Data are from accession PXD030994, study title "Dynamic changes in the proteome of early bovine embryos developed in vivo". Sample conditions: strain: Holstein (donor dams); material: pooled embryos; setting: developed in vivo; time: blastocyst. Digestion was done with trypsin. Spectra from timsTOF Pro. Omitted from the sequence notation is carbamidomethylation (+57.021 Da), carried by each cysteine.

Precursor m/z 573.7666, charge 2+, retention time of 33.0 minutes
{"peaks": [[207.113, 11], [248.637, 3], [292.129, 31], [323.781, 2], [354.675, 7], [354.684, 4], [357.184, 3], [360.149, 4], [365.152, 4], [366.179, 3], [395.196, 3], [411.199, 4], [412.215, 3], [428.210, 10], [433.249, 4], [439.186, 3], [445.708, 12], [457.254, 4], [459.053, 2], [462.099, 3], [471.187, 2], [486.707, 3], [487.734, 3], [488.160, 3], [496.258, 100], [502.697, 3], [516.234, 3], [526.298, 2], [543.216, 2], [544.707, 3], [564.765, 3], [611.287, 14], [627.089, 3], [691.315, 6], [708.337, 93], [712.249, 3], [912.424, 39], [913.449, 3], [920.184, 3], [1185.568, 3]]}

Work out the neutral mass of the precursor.
Multiplying (m/z − 1.00728) by 2 gives a neutral mass of 1145.519 Da.

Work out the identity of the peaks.
207.11 [a(2)] | 292.13 [b(3)] | 354.68 [y(6)^2] | 428.21 [y(7)^2] | 486.71 [b(9)^2] | 496.26 [y(4)] | 564.77 [p-H2O^2] | 611.29 [y(5)] | 691.32 [y(6)-NH3] | 708.34 [y(6)] | 912.42 [y(8)]

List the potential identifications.
SFGFPDPHSR
Match probability: 0.99

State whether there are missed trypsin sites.
Zero missed sites.